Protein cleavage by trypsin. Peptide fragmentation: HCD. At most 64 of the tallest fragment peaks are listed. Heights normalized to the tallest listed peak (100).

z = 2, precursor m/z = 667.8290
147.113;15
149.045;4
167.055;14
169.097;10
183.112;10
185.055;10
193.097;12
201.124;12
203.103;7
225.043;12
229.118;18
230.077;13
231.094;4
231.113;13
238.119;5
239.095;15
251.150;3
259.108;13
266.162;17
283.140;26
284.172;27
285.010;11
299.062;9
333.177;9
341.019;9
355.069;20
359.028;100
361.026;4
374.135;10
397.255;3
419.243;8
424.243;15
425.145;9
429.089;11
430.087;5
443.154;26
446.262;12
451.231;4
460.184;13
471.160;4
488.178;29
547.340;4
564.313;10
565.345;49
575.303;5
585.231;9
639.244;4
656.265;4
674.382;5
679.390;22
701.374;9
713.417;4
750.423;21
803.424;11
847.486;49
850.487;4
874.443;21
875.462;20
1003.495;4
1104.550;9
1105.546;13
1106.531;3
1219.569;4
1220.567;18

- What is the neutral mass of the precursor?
  By the relation M = (m/z − 1.00728) × 2, M is 1333.643 Da.

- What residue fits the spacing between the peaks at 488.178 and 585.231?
  Gap of 97.053 observed, consistent with residue mass 97.053 for proline (P).

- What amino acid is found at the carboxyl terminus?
  Lysine, symbol K.

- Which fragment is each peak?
  147.11 -> y1 +K, 284.17 -> y2 +H, 397.26 -> y3 +I, 565.35 -> y5 +PA, 679.39 -> y6 +N, 750.42 -> y7 +A, 847.49 -> y8 +P, 424.24 -> y8++, 259.11 -> b2 +[Gln->pyro-Glu]-QF, 374.14 -> b3 +D, 488.18 -> b4 +N, 585.23 -> b5 +P, 656.27 -> b6 +A, 266.16 -> y2-H2O, 639.24 -> b6-NH3, 231.11 -> a2, 460.18 -> a4, 283.14 -> int NPA, 419.24 -> int PAIH, 451.23 -> int PANPA, 564.31 -> int PANPAI

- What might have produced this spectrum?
  - [Gln->pyro-Glu]-QFDNPANPAIHK - confident